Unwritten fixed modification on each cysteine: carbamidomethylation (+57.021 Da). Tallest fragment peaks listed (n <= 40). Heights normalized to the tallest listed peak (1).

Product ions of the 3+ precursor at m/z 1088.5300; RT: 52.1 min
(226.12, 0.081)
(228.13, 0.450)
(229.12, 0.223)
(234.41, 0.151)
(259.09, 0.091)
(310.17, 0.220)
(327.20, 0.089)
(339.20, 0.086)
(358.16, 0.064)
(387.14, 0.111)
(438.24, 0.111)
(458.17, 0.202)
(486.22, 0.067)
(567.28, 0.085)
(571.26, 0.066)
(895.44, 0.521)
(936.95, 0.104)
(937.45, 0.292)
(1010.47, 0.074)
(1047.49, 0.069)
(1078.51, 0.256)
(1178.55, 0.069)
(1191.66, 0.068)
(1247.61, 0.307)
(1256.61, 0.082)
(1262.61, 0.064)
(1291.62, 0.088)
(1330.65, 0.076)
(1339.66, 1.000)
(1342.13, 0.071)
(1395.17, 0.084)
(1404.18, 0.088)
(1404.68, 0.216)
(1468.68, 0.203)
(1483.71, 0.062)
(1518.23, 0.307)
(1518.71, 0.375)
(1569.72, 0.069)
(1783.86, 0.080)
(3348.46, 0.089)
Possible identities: {"QVVEEPSPQLPADRFSPEFVDFTAQCLR selected as M+1": "90%"}
PTMs: only the fixed ones; Share of listed intensity explained: 76%; Bond coverage: 11 of 27
Peaks accounted for: y7 at 895.44; y8 at 1010.47; y10 at 1256.61; y13 at 1569.72; y15++ at 936.95; y18++ at 1078.51; y21++ at 1247.61; y23++ at 1339.66; y24++ at 1404.18; y25++ at 1468.68; y26++ at 1518.23; b2 at 228.13; b3 at 327.20; y23-H2O++ at 1330.65; y24-H2O++ at 1395.17; b3-NH3 at 310.17; b4-H2O at 438.24; b5-H2O at 567.28; internal-PQ at 226.12; internal-VE at 229.12; internal-EE at 259.09; internal-PQL at 339.20; internal-VEE at 358.16; y15++ M+1 at 937.45; y24++ M+1 at 1404.68

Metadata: Sample source (organism): Homo sapiens. Experimental condition: material: lung tissue; clinical group: adjacent non-tumor lung; method: label-free LC-MS/MS, Q Exactive, basic reversed-phase fractionation; fraction: bRPLC fraction 12. Enzymatic digestion was performed using trypsin. Fragmentation method: HCD.